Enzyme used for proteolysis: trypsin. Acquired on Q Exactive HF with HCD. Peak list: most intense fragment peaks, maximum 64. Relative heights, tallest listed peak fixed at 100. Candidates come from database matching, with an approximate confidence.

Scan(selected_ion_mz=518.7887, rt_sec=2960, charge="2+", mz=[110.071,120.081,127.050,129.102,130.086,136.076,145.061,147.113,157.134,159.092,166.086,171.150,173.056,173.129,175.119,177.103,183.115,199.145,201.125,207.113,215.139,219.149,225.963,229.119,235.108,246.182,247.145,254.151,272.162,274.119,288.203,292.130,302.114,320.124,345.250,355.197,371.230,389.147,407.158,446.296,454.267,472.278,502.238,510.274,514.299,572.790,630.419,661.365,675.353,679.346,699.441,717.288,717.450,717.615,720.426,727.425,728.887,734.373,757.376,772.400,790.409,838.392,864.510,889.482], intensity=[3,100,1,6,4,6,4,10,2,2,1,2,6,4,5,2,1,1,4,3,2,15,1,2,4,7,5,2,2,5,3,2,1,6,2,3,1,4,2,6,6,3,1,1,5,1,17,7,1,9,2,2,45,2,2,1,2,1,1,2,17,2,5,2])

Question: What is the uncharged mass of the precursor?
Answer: 1035.563 Da, calculated as (m/z − 1.00728) × 2.

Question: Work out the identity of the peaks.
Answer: [(120.081, "Imm-F"), (129.102, "y1-H2O"), (130.086, "y1-NH3"), (145.061, "a2"), (147.113, "y1"), (171.150, "int VV-CO"), (173.056, "b2"), (173.129, "int SL-CO"), (183.115, "int SL-H2O"), (199.145, "int VV"), (201.125, "int SL"), (207.113, "int FS-CO"), (235.108, "int FS"), (246.182, "y2"), (254.151, "int SLA-H2O"), (272.162, "int SLA"), (292.130, "a3"), (302.114, "b3-H2O"), (320.124, "b3"), (345.250, "y3"), (371.230, "int ATVV"), (389.147, "b4-H2O"), (407.158, "b4"), (446.296, "y4"), (510.274, "precursor-NH3 2+"), (630.419, "y6"), (699.441, "y7-H2O"), (717.450, "y7"), (864.510, "y8")]

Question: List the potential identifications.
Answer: DGFSLATVVK
Match confidence: 99%

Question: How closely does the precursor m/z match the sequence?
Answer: The m/z calculates to 518.7873, so the error is +2.7 ppm.

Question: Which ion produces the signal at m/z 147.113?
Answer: The identity of the m/z 147.113 peak is y1: the last residue (K), charge 1+.

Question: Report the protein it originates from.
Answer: Myosin XVIIIAb (myo18ab, A0A8D3AYP1), residues 389 to 398 (shared; other genes: 2).

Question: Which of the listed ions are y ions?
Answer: y1, y2, y3, y4, y6, y7 and y8.